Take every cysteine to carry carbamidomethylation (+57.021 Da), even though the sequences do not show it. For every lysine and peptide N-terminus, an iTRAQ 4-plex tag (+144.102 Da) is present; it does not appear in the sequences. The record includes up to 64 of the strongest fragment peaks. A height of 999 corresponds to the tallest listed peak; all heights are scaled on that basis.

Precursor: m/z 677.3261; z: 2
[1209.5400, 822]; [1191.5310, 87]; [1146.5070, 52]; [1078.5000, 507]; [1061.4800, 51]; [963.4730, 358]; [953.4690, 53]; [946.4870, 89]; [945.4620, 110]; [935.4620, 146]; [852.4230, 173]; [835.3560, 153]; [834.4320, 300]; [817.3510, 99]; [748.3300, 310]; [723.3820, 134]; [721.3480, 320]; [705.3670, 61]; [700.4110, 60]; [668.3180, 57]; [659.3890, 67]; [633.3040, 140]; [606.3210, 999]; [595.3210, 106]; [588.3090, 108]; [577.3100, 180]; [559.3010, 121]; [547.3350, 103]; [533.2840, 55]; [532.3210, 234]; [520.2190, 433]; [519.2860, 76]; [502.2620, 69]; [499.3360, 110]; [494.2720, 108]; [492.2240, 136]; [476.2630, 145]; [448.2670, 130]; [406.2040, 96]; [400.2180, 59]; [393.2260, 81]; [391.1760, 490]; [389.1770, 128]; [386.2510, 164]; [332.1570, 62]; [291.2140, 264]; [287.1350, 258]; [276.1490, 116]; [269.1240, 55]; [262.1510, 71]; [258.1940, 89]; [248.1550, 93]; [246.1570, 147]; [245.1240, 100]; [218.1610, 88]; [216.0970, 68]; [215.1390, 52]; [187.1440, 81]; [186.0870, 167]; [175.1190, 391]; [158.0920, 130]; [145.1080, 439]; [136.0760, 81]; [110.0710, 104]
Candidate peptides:
* MDEIDSIGSSR [99%]
Monoisotopic mass: 1352.6364 Da | Precursor mass error: +0.9 ppm | Neutral mass: 1352.638 Da | Termini: one end was not made by the enzyme | Order not shown by the fragments: G8-S9
Fragment ions:
[1209.5400, 822] <unassigned>; [1191.5310, 87] <unassigned>; [1146.5070, 52] <unassigned>; [1078.5000, 507] <y10>; [1061.4800, 51] <y10-NH3>; [963.4730, 358] <y9>; [953.4690, 53] <unassigned>; [946.4870, 89] <unassigned>; [945.4620, 110] <y9-H2O>; [935.4620, 146] <unassigned>; [852.4230, 173] <unassigned>; [835.3560, 153] <b6>; [834.4320, 300] <y8>; [817.3510, 99] <b6-H2O>; [748.3300, 310] <b5>; [723.3820, 134] <unassigned>; [721.3480, 320] <y7>; [705.3670, 61] <unassigned>; [700.4110, 60] <unassigned>; [668.3180, 57] <parent-H2O^2+>; [659.3890, 67] <unassigned>; [633.3040, 140] <b4>; [606.3210, 999] <y6>; [595.3210, 106] <unassigned>; [588.3090, 108] <y6-H2O>; [577.3100, 180] <unassigned>; [559.3010, 121] <unassigned>; [547.3350, 103] <unassigned>; [533.2840, 55] <unassigned>; [532.3210, 234] <unassigned>; [520.2190, 433] <b3>; [519.2860, 76] <y5>; [502.2620, 69] <y5-NH3>; [499.3360, 110] <unassigned>; [494.2720, 108] <unassigned>; [492.2240, 136] <a3>; [476.2630, 145] <unassigned>; [448.2670, 130] <unassigned>; [406.2040, 96] <y4>; [400.2180, 59] <unassigned>; [393.2260, 81] <unassigned>; [391.1760, 490] <b2>; [389.1770, 128] <y4-NH3>; [386.2510, 164] <unassigned>; [332.1570, 62] <y3-NH3>; [291.2140, 264] <unassigned>; [287.1350, 258] <unassigned>; [276.1490, 116] <b1>; [269.1240, 55] <unassigned>; [262.1510, 71] <y2>; [258.1940, 89] <unassigned>; [248.1550, 93] <a1>; [246.1570, 147] <unassigned>; [245.1240, 100] <y2-NH3>; [218.1610, 88] <unassigned>; [216.0970, 68] <unassigned>; [215.1390, 52] <unassigned>; [187.1440, 81] <unassigned>; [186.0870, 167] <unassigned>; [175.1190, 391] <y1>; [158.0920, 130] <y1-NH3>; [145.1080, 439] <whole tag>; [136.0760, 81] <unassigned>; [110.0710, 104] <unassigned>

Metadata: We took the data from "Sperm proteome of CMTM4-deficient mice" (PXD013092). Sample species: Mus musculus. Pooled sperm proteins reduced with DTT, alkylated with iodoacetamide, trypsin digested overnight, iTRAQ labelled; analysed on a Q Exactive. Sample conditions: material: sperm; itraq mix: Cmtm4 knockout and wild type. The protein sample was treated with trypsin for digestion. Instrument: Q Exactive.